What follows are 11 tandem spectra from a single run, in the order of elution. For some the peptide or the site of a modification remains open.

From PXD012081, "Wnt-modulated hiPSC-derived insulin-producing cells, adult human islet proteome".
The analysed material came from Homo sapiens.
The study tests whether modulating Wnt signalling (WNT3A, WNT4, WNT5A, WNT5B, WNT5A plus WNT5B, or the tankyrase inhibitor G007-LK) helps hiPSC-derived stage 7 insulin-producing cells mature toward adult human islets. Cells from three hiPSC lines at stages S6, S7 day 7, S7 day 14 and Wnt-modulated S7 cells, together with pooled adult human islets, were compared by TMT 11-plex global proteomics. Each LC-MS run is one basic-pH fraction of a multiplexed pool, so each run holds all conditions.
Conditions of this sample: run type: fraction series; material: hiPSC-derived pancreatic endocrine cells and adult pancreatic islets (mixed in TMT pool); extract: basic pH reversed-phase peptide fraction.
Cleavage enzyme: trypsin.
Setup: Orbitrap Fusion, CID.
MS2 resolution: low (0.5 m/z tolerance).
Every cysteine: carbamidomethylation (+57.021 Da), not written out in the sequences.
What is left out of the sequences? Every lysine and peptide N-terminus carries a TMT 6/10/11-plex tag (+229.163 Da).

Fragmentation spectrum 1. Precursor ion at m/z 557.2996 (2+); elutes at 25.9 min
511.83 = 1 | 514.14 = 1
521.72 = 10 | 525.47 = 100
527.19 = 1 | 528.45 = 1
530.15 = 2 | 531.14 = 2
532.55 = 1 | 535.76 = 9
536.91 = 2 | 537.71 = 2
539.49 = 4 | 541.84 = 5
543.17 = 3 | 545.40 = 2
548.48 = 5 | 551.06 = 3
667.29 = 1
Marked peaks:
545.40,b3-H2O+
548.48,p-H2O++
Possible peptides: {"GIYAM(+15.99)ASR": "60%", "something unlisted": "40%"}
Precursor neutral mass: 1112.585 Da

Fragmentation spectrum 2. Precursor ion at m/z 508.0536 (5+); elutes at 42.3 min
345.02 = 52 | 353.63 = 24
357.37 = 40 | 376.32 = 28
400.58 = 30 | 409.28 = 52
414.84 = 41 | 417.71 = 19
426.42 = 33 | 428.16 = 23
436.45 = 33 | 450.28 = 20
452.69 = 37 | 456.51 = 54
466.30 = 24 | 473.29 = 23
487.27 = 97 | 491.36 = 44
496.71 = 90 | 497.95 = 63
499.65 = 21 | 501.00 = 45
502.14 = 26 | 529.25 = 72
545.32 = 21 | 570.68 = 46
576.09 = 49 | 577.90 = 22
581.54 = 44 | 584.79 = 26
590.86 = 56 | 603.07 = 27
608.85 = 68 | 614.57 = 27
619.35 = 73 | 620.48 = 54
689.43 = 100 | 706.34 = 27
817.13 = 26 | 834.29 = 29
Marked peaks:
376.32,y1+ +K
614.57,y8++
608.85,y14+++
357.37,b5++
414.84,b6++ +D
450.28,b7++ +A
817.13,b14++
545.32,b14+++
590.86,b15+++ +H
577.90,b10-H2O++
491.36,a3+
Possible peptides: {"FAAGHDAEGSHSHVHFDEK": "99%"}
Modifications: only the fixed ones; Organism: Homo sapiens; Precursor neutral mass: 2535.232 Da

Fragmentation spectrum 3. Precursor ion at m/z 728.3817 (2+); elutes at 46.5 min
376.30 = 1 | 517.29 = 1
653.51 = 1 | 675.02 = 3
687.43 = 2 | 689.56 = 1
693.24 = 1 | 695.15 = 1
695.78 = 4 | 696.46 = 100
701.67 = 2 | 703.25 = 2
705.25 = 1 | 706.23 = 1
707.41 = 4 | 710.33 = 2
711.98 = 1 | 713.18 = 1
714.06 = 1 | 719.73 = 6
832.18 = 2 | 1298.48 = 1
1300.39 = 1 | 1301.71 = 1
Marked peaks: nothing assigned
Possible peptides: {"ESAWEM(+15.99)TK": "90%"}
Modifications: oxidation on M6; Organism: Homo sapiens; Precursor neutral mass: 1454.749 Da

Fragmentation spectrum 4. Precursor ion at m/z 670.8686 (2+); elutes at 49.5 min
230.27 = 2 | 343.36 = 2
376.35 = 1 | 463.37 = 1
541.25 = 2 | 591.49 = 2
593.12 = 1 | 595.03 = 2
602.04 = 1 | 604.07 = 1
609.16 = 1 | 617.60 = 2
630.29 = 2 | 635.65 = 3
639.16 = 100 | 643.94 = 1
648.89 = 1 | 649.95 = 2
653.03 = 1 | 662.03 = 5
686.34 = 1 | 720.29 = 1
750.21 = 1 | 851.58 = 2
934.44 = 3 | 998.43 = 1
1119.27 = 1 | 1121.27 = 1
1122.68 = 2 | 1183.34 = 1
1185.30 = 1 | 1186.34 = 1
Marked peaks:
376.35,y1+ +K
463.37,y2+ +S
591.49,y3+ +Q
851.58,y5+ +ME
662.03,p-H2O++
Possible peptides: {"LM(+15.99)MEQSK": "75%", "LMM(+15.99)EQSK": "15%"}
Localization is not certain.
Organism: Homo sapiens; Precursor neutral mass: 1339.723 Da

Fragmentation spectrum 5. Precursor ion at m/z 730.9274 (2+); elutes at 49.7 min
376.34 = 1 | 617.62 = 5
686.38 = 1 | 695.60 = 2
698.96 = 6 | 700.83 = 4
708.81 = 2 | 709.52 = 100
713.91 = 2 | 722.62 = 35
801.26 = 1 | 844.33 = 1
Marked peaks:
376.34,y1+ +K
617.62,y3+ +LQ
Possible peptides: {"TQSSGPGLQK": "60%", "something unlisted": "40%"}
Precursor neutral mass: 1459.840 Da

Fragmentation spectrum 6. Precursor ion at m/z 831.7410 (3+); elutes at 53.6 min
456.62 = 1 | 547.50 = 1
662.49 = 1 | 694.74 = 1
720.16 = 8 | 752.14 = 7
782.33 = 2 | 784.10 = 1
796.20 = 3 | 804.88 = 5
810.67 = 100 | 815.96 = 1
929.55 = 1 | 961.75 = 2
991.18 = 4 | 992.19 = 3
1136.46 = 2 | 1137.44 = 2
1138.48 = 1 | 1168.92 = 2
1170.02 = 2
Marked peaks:
752.14,b11++
Possible peptides: {"TQRPAM(+15.99)VQTEDQYQFSYR": "90%"}
Modifications: oxidation on M6; Organism: Homo sapiens; Precursor neutral mass: 2492.201 Da

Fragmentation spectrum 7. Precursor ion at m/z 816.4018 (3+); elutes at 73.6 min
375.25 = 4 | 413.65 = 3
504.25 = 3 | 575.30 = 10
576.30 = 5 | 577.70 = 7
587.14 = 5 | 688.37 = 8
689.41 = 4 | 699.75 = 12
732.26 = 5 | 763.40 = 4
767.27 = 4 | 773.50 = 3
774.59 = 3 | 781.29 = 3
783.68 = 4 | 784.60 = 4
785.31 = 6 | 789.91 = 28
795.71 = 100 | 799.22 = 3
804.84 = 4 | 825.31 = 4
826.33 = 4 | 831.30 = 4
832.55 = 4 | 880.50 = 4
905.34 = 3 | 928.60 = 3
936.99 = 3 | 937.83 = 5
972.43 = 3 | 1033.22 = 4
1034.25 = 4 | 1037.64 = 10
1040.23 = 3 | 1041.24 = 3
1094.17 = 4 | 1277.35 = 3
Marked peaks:
375.25,y3+ +ISR
504.25,y4+ +E
575.30,y5+ +A
688.37,y6+ +L
825.31,y7+ +H
732.26,b4+
831.30,b5+ +V
880.50,b13++
936.99,b14++ +L
699.75,y12-NH3++
587.14,b3-NH3+
689.41,y6+ M+1
Possible peptides: {"QM(+15.99)VQVSDQDMNTHLAEISR": "80%", "QMVQVSDQDM(+15.99)NTHLAEISR": "20%"}
Localization is not certain.
Organism: Homo sapiens; Precursor neutral mass: 2446.184 Da

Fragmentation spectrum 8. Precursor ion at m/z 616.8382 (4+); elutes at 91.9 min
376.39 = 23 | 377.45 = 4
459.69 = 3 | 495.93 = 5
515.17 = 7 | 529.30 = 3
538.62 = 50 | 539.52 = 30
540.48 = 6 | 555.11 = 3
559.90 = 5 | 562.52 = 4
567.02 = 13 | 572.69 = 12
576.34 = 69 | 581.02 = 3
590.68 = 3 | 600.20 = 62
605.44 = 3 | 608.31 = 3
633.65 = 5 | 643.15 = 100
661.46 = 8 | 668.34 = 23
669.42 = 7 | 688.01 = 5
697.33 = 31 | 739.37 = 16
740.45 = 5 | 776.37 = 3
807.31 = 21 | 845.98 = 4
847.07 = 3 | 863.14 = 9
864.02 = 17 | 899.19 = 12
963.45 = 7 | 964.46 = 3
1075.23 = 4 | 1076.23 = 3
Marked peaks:
376.39,y1+ +K
668.34,y3+ +EY
739.37,y4+ +A
581.02,b5++
807.31,b10++
576.34,b11+++ +I
899.19,b12++ +A
643.15,b13+++ +E
697.33,b14+++ +Y
538.62,b10+++ or y8-H2O++
377.45,y1+ M+1
669.42,y3+ M+1
740.45,y4+ M+1
Possible peptides: {"CHEM(+15.99)KPNLGAIAEYK": "99%"}
Modifications: oxidation on M4; Organism: Homo sapiens; Precursor neutral mass: 2463.324 Da

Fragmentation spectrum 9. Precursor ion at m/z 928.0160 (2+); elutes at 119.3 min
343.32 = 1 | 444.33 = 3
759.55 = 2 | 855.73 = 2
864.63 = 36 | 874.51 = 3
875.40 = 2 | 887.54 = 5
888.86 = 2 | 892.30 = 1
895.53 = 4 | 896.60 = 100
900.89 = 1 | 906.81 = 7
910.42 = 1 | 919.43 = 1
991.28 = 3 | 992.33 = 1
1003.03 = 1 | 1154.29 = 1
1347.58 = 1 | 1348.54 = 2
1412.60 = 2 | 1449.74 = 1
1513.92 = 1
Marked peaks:
343.32,b1+ +L
444.33,b2+ +T
874.51,y5-H2O+
875.40,y5-H2O+ M+1
Possible peptides: {"LTPQM(+15.99)FQQLM(+15.99)K": "90%"}
Modifications: oxidation on M5 and oxidation on M10; Organism: Homo sapiens; Precursor neutral mass: 1854.017 Da

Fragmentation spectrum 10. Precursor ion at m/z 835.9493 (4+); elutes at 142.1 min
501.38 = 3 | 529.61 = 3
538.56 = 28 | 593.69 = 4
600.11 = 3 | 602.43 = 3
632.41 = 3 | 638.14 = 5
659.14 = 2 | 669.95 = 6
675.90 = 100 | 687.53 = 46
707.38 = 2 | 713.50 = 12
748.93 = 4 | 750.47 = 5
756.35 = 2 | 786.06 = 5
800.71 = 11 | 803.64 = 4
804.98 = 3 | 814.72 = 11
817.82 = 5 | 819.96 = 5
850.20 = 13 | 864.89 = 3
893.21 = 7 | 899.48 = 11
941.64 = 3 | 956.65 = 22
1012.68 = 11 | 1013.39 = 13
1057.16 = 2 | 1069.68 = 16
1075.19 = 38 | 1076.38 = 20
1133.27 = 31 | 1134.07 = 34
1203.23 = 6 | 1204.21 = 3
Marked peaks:
748.93,y6+
850.20,y7+ +T
1075.19,y9+ +PQ
538.56,y9++
1203.23,y10+ +Q
687.53,b8++
800.71,b10++ +PE
899.48,b12++ +VV
956.65,b13++ +N
1013.39,b14++ +I
1069.68,b15++ +L
1134.07,b16++ +Q
1057.16,y9-H2O+
1076.38,y9+ M+1
1204.21,y10+ M+1
Possible peptides: {"EIPQAM(+15.99)TKPEVVNILQPQTTM(+15.99)NPDR": "90%"}
Modifications: oxidation on M6 and oxidation on M21; Organism: Homo sapiens; Precursor neutral mass: 3339.768 Da

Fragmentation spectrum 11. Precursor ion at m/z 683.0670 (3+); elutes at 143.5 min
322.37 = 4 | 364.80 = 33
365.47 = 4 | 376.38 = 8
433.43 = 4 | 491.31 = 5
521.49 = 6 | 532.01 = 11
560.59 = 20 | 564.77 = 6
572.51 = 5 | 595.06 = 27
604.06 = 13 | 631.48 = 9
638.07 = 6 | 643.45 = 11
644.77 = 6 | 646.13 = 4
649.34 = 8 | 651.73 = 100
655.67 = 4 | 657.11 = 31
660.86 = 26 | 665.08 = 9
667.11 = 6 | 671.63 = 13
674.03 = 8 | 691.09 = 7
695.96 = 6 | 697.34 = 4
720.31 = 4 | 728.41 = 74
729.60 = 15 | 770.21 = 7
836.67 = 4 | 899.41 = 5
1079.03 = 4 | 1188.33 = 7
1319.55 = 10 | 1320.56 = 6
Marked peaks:
376.38,y1+ +K
728.41,y5+
364.80,y5++
899.41,b7+
532.01,b8++ +Y
560.59,b9++ +G
604.06,b10++ +S
1319.55,b11+ +L
660.86,b11++
836.67,b15++
595.06,b10-H2O++
651.73,b11-H2O++
631.48,y4+ or y10++
729.60,y5+ M+1
1320.56,b11+ M+1
Possible peptides: {"GLESAVIYGSLPPGTK": "90%"}
Modifications: only the fixed ones; Organism: Homo sapiens; Precursor neutral mass: 2046.179 Da